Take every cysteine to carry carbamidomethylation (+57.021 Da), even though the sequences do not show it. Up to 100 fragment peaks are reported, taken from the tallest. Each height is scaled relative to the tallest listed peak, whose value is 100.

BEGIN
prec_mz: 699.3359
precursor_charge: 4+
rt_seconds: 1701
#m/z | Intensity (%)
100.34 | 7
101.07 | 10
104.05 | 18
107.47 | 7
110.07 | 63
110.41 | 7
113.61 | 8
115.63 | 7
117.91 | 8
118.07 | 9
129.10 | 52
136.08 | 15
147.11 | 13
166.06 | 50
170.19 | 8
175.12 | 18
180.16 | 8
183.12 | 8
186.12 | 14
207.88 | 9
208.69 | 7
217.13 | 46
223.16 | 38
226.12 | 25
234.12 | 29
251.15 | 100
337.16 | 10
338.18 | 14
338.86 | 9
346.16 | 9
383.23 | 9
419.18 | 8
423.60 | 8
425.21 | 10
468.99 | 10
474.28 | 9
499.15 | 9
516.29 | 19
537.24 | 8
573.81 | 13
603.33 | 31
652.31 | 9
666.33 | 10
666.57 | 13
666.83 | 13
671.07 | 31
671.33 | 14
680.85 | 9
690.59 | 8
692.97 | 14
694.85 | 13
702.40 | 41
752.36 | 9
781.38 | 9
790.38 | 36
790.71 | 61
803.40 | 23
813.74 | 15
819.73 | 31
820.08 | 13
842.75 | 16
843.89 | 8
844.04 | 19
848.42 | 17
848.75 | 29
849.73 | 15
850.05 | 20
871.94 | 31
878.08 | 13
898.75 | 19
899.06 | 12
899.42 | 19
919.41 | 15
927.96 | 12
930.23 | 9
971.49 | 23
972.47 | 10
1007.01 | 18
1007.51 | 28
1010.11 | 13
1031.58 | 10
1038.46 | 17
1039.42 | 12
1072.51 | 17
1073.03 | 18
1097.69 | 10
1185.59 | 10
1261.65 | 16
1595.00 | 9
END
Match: LHSSPQMAAQHNMVDDGSGKVEIWR picked at isotope +1 (prob. 90%)
Molecular formula: C118H185N37O38S2; Theoretical neutral mass: 2792.3123 Da; Matched intensity: 43%; Cleavages seen: 14 of 24
Fragment assignments: 251.15: b2, 110.07: imm H, 790.71: y21 3+ isotope, 702.40: y5, 223.16: a2, 790.38: y21 3+, 603.33: y4, 871.94: y15 2+, 848.75: y23 3+ isotope, 1007.51: y18 2+ isotope, 803.40: y14 2+, 516.29: y9 2+, 104.05: imm M, 1007.01: y18 2+, 175.12: y1, 1072.51: y19 2+, 848.42: y23 3+, 338.18: b3, 694.85: precursor-NH3 4+, 573.81: y10 2+, 101.07: imm Q, 425.21: b4, 1031.58: y9, 474.28: y3, 781.38: b7, 680.85: y12 2+

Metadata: The biological material was derived from Homo sapiens. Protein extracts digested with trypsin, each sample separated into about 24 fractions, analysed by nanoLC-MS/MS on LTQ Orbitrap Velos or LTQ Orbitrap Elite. Enzyme: trypsin. Fragmentation mode: HCD.